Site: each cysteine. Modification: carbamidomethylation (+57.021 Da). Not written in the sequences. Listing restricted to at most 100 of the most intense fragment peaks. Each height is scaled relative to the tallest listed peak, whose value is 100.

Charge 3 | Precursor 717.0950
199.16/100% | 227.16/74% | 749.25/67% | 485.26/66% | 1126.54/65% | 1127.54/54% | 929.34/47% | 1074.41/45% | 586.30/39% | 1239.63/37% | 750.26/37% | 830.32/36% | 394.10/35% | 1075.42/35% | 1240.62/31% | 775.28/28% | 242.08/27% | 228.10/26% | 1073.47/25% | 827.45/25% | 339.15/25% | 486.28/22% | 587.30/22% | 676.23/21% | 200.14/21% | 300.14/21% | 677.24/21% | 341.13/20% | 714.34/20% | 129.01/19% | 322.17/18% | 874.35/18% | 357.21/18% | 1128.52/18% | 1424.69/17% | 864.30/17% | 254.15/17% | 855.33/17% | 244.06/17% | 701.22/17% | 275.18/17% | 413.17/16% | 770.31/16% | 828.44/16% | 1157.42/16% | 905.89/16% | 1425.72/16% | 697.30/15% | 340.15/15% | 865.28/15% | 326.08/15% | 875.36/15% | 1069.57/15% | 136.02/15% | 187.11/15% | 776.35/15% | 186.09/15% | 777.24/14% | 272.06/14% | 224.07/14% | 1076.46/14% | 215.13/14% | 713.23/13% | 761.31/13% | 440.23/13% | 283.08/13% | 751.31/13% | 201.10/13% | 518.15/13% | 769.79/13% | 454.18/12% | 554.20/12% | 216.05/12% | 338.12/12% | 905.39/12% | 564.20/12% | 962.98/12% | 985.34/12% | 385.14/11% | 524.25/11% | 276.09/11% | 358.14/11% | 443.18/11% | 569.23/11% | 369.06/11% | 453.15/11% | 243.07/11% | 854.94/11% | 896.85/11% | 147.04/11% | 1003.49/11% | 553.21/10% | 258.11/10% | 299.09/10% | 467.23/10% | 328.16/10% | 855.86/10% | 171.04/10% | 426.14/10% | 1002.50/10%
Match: ILLTGINGQLGNQLQTPLKK, very high
Modifications: none | Chemical formula: C96H169N27O28 | Calculated mass: 2148.2630 Da | Explained intensity: 36% | Bond coverage: 14 of 19 | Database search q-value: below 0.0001 | Species: Trichodesmium erythraeum | Neutral mass: 2148.263 Da
Ions assigned:
a2	199.16
b2	227.16
y4	485.26
y10	1126.54
y10 isotope	1127.54
y5	586.30
y11	1239.63
y11 isotope	1240.62
y7	827.45
y4 isotope	486.28
y6	714.34
y1-H2O	129.01
b3-H2O	322.17
y13	1424.69
y2	275.18
y14²⁺	770.31
y7 isotope	828.44
y17²⁺	905.89
y13 isotope	1425.72
y9	1069.57
y16²⁺	854.94
y1	147.04
y2-NH3	258.11
y4-H2O	467.23
b19²⁺	1002.50

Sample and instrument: Taxon: Trichodesmium erythraeum IMS101. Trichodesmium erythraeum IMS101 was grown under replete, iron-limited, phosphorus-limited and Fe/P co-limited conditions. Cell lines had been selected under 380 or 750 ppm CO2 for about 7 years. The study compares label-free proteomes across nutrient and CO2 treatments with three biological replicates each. The sample: strain: IMS101. For digestion, trypsin was used. Instrument: Orbitrap Fusion. MS2 resolution: low (0.5 m/z tolerance).